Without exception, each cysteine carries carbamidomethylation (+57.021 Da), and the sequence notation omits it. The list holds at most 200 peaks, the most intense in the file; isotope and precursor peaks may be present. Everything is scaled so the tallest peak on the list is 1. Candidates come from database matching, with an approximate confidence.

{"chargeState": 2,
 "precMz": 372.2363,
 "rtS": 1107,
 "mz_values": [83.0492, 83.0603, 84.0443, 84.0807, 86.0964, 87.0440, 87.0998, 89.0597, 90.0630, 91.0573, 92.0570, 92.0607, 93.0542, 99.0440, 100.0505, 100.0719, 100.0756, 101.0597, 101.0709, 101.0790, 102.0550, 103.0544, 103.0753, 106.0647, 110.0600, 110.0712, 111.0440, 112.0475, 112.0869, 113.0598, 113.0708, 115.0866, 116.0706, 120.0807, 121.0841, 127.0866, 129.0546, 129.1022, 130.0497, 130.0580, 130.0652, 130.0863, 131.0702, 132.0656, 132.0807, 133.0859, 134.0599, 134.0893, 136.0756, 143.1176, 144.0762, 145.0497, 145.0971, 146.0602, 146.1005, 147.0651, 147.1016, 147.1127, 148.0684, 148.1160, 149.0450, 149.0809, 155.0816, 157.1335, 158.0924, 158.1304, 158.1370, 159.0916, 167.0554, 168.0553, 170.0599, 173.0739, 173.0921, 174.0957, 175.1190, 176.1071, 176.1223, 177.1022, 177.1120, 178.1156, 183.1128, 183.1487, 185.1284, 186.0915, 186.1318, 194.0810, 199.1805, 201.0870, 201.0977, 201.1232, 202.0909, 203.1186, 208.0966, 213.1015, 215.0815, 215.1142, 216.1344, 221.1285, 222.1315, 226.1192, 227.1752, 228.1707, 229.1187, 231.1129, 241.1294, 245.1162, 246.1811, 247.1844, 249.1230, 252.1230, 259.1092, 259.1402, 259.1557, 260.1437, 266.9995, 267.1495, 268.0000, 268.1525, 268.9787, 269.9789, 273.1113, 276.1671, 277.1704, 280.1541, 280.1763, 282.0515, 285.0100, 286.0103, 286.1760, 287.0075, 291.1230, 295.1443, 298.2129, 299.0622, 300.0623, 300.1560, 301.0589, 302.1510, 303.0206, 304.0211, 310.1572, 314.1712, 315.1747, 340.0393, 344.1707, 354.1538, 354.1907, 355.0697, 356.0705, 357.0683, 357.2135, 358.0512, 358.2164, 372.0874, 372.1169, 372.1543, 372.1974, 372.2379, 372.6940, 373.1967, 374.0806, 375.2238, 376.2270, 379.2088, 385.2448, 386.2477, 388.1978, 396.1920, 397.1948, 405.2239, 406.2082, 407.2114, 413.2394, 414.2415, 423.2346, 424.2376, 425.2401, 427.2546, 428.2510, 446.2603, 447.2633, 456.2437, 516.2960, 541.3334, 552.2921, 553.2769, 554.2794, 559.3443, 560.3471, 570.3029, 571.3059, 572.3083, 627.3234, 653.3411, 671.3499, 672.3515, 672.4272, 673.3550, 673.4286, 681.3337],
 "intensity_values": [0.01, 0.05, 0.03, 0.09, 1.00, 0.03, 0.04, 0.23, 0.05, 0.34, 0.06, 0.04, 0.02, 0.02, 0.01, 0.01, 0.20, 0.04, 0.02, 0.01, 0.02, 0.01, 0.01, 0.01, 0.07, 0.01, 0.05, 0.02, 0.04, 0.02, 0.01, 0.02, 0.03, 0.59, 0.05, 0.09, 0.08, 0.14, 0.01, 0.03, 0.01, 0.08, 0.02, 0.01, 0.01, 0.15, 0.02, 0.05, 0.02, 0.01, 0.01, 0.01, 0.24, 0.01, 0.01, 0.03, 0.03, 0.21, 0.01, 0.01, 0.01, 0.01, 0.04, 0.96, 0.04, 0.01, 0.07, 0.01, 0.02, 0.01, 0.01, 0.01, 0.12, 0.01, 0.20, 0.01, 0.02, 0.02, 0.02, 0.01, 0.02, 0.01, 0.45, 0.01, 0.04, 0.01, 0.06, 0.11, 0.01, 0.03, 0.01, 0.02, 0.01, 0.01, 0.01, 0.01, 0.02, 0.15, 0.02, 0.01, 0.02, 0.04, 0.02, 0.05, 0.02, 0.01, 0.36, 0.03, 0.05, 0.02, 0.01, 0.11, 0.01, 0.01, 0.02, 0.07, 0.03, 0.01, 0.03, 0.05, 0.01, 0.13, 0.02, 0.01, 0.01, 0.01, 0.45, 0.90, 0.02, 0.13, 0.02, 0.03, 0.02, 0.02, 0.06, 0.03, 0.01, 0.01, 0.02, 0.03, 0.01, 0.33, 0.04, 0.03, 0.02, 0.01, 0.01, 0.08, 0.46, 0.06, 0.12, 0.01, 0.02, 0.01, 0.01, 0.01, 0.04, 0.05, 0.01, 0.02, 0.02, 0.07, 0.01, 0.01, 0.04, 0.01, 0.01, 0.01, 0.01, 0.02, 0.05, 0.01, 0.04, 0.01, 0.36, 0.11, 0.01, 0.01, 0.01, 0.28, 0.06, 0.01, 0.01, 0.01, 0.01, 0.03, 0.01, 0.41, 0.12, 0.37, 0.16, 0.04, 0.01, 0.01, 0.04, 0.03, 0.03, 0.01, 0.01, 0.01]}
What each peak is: 84.0443 immonium E-H2O; 84.0807 immonium K-NH3; 86.0964 immonium L/I; 87.0998 immonium L/I M+1; 102.0550 immonium E; 129.1022 y1-H2O; 130.0863 y1-NH3; 147.1127 y1; 148.1160 y1 M+1; 157.1335 a2; 158.1370 a2 M+1; 185.1284 b2; 186.1318 b2 M+1; 228.1707 y2-H2O; 246.1811 y2; 247.1844 y2 M+1; 280.1763 y5^2; 298.2129 b3; 300.1560 internal AEV; 314.1712 internal LAE; 315.1747 internal LAE M+1; 357.2135 y3-H2O; 358.2164 y3-H2O M+1; 372.2379 precursor^2; 375.2238 y3; 376.2270 y3 M+1; 413.2394 internal LAEV; 414.2415 internal LAEV M+1; 427.2546 internal LLAE; 428.2510 y4-H2O; 446.2603 y4; 447.2633 y4 M+1; 541.3334 y5-H2O; 559.3443 y5; 560.3471 y5 M+1; 672.4272 y6; 673.4286 y6 M+1
Proposed peptide: ALLAEVK
Assignment confidence: firm, 99%
Mods: none | Calculated monoisotopic mass: 742.4589 Da | Matched intensity: 38% | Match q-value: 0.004 | Measured neutral mass: 742.458 Da

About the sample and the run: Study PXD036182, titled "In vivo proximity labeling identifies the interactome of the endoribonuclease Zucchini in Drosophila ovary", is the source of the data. Sampled organism(s): Drosophila melanogaster. Recorded for this sample: material: ovary; extract: streptavidin-enriched biotinylated peptides. Digestion was done with trypsin. MS2 spectra: HCD, acquired on Orbitrap Eclipse.